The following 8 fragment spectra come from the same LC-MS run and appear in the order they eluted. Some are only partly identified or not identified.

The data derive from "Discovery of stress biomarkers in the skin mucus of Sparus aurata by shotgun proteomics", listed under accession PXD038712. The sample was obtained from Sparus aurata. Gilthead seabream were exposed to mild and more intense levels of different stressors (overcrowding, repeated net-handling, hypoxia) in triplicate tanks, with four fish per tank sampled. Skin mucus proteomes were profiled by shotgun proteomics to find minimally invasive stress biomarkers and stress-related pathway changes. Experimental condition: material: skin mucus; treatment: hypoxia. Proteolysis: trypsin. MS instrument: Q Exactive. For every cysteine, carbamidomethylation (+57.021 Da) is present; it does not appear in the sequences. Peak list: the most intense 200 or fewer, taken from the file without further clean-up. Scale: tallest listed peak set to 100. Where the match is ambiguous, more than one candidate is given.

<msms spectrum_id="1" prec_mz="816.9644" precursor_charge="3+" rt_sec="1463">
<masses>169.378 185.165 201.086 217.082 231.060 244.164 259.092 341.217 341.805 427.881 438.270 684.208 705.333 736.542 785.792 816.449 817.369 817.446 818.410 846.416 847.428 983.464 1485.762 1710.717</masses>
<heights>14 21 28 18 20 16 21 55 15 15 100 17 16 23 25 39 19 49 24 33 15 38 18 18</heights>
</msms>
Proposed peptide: AEESDDDDDDDDESEEEAPPPK
Probability: 0.60
Lower-ranked matches: another sequence or form [0.40]
Neutral mass: 2447.871 Da
Ion assignments: [(244.164, "y2"), (341.217, "y3"), (438.270, "y4"), (983.464, "y9"), (201.086, "b2"), (217.082, "internal-ES"), (231.060, "internal-DD"), (259.092, "internal-EE")]

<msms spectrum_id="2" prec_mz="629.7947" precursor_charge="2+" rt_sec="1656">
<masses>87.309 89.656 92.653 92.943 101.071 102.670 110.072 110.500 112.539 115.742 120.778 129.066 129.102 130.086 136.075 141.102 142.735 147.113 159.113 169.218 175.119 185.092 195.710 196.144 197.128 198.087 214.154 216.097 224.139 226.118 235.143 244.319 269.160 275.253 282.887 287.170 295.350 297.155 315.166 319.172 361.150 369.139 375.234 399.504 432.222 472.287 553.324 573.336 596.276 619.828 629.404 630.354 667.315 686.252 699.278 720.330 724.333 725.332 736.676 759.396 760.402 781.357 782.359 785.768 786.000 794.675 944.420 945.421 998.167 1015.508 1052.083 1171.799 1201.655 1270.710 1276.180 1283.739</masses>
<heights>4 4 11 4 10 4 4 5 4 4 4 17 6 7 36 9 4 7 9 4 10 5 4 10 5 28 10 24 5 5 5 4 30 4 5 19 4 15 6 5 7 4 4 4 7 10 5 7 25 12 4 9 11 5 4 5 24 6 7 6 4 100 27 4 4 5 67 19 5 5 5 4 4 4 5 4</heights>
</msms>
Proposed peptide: AGSVYGGAGGYGSR
Probability: 0.99
Modifications: none | Formula: C53H79N17O19 | Neutral mass: 1257.575 Da
Ion assignments: [(175.119, "y1"), (319.172, "y3"), (596.276, "y6"), (667.315, "y7"), (724.333, "y8"), (781.357, "y9"), (944.420, "y10"), (129.066, "b2"), (216.097, "b3"), (315.166, "b4"), (720.330, "b9"), (198.087, "b3-H2O"), (297.155, "b4-H2O"), (101.071, "a2"), (287.170, "a4"), (136.075, "imm Y"), (725.332, "y8 M+1"), (782.359, "y9 M+1"), (945.421, "y10 M+1")]

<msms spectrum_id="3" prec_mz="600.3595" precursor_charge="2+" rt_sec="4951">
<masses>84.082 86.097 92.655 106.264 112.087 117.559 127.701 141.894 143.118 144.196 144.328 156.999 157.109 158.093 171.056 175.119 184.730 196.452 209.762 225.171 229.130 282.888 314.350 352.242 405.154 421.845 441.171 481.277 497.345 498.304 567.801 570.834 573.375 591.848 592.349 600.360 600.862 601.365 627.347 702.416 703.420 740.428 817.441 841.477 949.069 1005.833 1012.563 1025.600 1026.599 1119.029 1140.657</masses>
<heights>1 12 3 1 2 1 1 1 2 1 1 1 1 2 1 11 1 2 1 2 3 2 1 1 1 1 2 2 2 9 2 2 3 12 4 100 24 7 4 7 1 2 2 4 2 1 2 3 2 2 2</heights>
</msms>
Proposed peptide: RLLDELTLAR
Probability: 0.99
Modifications: none | Formula: C52H94N16O16 | Neutral mass: 1198.704 Da
Ion assignments: [(175.119, "y1"), (573.375, "y5"), (702.416, "y6"), (817.441, "y7"), (498.304, "b4"), (627.347, "b5"), (740.428, "b6"), (841.477, "b7"), (1025.600, "b9"), (157.109, "y1-H2O"), (158.093, "y1-NH3"), (229.130, "y2-NH3"), (481.277, "b4-NH3"), (591.848, "prec-NH3++"), (600.360, "prec++"), (86.097, "imm L/I"), (112.087, "imm R-NH3"), (592.349, "prec-NH3++ M+1"), (600.862, "prec++ M+1"), (601.365, "prec++ M+2"), (703.420, "y6 M+1"), (1026.599, "b9 M+1")]

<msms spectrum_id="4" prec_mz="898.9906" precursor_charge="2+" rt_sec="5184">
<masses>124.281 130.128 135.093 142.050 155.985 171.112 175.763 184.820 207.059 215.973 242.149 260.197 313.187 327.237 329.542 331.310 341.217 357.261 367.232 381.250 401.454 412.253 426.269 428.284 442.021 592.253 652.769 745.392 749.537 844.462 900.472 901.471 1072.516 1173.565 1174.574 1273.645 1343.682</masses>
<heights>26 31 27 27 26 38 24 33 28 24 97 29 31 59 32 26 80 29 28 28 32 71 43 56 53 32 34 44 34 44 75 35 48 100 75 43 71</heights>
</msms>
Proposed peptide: LGAIVAVTGDGVNDSPALK
Probability: 0.85
Lower-ranked matches: another sequence or form [0.15]
Modifications: none | Formula: C78H133N21O27 | Neutral mass: 1795.967 Da
Ion assignments: [(260.197, "y2"), (428.284, "y4"), (1072.516, "y11"), (1173.565, "y12"), (1343.682, "y14"), (171.112, "b2"), (242.149, "b3"), (341.217, "internal-GAIV"), (1174.574, "y12 M+1")]

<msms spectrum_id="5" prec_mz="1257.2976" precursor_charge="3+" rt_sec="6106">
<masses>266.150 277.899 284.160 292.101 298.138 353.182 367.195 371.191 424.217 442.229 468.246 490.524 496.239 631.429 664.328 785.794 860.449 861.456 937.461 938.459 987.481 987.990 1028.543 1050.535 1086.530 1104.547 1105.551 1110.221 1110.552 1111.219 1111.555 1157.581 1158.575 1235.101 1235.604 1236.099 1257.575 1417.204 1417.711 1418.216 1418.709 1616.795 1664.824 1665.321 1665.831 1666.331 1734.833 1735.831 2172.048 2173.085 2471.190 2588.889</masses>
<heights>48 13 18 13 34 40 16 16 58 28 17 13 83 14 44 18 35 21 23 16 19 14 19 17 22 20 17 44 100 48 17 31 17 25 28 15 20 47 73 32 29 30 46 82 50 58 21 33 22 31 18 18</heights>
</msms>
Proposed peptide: SPVSAPPTAEPAPVPAEPTPAAPEENRPFSWASVTSK
Probability: 0.60
Lower-ranked matches: another sequence or form [0.40]
Neutral mass: 3768.871 Da
Ion assignments: [(1734.833, "y15"), (987.481, "y18++"), (2172.048, "y20"), (1086.530, "y20++"), (1235.101, "y23++"), (1417.204, "y27++"), (1664.824, "y32++"), (284.160, "b3"), (371.191, "b4"), (442.229, "b5"), (937.461, "b10"), (266.150, "b3-H2O"), (353.182, "b4-H2O"), (424.217, "b5-H2O"), (1616.795, "b32-NH3++"), (298.138, "internal-AEP"), (367.195, "internal-APPT"), (496.239, "internal-PPTAE"), (938.459, "b10 M+1"), (987.990, "y18++ M+1"), (1235.604, "y23++ M+1"), (1236.099, "y23++ M+2"), (1417.711, "y27++ M+1"), (1418.216, "y27++ M+2"), (1418.709, "y27++ M+3"), (1665.321, "y32++ M+1"), (1665.831, "y32++ M+2"), (1666.331, "y32++ M+3"), (1735.831, "y15 M+1")]

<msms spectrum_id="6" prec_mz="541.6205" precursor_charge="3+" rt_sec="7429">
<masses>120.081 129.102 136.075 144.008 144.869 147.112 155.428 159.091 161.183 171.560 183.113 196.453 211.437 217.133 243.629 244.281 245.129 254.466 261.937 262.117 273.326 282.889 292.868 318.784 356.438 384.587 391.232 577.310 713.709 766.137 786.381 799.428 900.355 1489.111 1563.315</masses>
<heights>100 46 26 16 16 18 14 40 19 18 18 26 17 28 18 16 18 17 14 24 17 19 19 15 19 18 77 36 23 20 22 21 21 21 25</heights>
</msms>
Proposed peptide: NFKPANNFLWPFK
Probability: 0.90
Modifications: none | Formula: C81H111N19O17 | Neutral mass: 1621.840 Da
Ion assignments: [(147.112, "y1"), (391.232, "y3"), (577.310, "y4"), (262.117, "b2"), (786.381, "b7"), (129.102, "y1-H2O"), (120.081, "imm F"), (159.091, "imm W")]

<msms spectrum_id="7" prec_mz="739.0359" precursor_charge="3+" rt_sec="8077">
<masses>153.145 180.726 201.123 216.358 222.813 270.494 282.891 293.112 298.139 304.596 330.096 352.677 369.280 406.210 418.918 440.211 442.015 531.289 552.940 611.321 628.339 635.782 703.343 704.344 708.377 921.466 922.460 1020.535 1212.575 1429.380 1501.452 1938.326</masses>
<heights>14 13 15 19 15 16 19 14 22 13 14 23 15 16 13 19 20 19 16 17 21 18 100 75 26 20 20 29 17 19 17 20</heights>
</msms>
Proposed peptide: LGPGGLDPVDVYESLPAEMQK
Probability: 0.60
Lower-ranked matches: another sequence or form [0.40]
Neutral mass: 2214.086 Da
Ion assignments: [(406.210, "y3"), (703.343, "y6"), (921.466, "b10"), (1020.535, "b11"), (298.139, "internal-PAE"), (440.211, "internal-PGGLD"), (704.344, "y6 M+1")]

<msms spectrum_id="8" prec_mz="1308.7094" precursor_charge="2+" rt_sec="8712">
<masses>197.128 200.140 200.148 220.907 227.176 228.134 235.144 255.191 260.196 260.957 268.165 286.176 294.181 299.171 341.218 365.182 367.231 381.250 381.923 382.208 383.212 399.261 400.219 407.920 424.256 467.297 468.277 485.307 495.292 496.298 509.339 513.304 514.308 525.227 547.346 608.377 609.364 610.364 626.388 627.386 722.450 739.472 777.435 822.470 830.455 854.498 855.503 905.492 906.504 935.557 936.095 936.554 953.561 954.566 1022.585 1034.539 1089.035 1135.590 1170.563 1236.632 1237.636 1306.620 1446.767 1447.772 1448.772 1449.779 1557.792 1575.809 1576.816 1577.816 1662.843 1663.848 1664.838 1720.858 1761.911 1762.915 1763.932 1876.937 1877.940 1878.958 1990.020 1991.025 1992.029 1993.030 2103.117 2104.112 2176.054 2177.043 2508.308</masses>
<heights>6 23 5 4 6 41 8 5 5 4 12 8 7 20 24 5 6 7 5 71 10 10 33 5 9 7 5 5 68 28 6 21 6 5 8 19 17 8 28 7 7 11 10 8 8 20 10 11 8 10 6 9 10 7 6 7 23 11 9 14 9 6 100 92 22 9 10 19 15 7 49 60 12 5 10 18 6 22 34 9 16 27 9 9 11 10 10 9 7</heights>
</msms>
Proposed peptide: GQIITLLNHHLLQTSAMEMQPLK
Probability: 0.70
Lower-ranked matches: GQITILLNHHLLQTSAMEMQPLK [0.20]
Neutral mass: 2615.404 Da
Ion assignments (best match): [(260.196, "y2"), (485.307, "y4"), (1877.940, "y16"), (1991.025, "y17"), (299.171, "b3"), (513.304, "b5"), (626.388, "b6"), (739.472, "b7"), (467.297, "y4-H2O"), (495.292, "b5-H2O"), (608.377, "b6-H2O"), (609.364, "b6-NH3"), (722.450, "b7-NH3"), (341.218, "internal-LLN"), (496.298, "b5-H2O M+1"), (514.308, "b5 M+1"), (610.364, "b6-NH3 M+1"), (627.386, "b6 M+1"), (1878.958, "y16 M+1"), (1992.029, "y17 M+1"), (1993.030, "y17 M+2")]